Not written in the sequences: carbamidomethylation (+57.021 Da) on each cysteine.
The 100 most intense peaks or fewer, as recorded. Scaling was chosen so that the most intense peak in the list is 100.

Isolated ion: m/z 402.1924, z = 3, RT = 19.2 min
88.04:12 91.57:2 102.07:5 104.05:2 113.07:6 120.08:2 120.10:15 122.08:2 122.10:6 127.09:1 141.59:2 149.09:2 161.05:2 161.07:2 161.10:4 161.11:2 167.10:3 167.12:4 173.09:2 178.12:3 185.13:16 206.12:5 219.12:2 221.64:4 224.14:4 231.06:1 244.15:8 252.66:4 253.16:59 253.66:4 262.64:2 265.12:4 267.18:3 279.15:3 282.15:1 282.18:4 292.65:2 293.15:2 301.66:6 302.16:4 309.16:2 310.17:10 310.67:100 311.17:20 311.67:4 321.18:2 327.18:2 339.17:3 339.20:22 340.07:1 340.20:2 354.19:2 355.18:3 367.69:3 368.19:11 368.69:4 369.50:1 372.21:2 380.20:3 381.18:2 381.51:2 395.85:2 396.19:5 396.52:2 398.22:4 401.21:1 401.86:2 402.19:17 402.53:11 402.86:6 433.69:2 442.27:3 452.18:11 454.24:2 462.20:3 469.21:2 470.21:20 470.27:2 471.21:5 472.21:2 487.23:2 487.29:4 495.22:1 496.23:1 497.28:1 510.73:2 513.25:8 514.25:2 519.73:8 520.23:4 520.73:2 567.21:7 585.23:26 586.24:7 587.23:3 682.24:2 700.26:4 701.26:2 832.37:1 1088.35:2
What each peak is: y1 +R(+10) 185.13 | y2 +P 282.18 | y2²⁺ 141.59 | y3 +G 339.20 | y4²⁺ +R(+10) 253.16 | y5²⁺ +D 310.67 | y6²⁺ +D 368.19 | y9²⁺ +GMD 519.73 | b2 +R(+10)G 224.14 | b3 +M 355.18 | b4 +D 470.21 | b5 +D 585.23 | b6 +D 700.26 | b7²⁺ +R(+10) 433.69 | b8²⁺ +G 462.20 | b9²⁺ +P 510.73 | y1-H2O 167.12 | a3 327.18 | precursor-H2O³⁺ 396.19 | precursor³⁺ 402.19 | internal-DD 231.06 | internal-DR(+10)G 339.17 | imm D 88.04 | imm M 104.05 | y4²⁺ isotope 253.66 | y5²⁺ isotope 311.17 | y5²⁺ 2nd isotope 311.67 | y3 isotope 340.20 | y6²⁺ isotope 368.69 | precursor-H2O³⁺ isotope 396.52 | precursor³⁺ isotope 402.53 | precursor³⁺ 2nd isotope 402.86 | b4 isotope 471.21 | y9²⁺ isotope 520.23 | y9²⁺ 2nd isotope 520.73 | b5 isotope 586.24 | b5 2nd isotope 587.23 | b6 isotope 701.26
Sequences that fit:
* R(+10)GMDDDR(+10)GPR(+10), 99%
Mods: a heavy SILAC label on R1, a heavy SILAC label on R7 and a heavy SILAC label on R10
Formula: C26[13C]18H75N7[15N]12O17S
Error: -0.3 ppm
Share of listed intensity explained: 67%
Bond coverage: 9 of 9
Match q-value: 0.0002
Species: Homo sapiens
Neutral mass: 1203.555 Da
Stretches of unproven order: none

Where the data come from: Sample from Homo sapiens. Conditions of this sample: strain: HEK293; material: cells; extract: streptavidin pulldown; silac mix: light naive cells vs heavy SBP-tagged eIF4A1-expressing cells. The protein sample was treated with trypsin for digestion. The mass spectrometer was Q Exactive.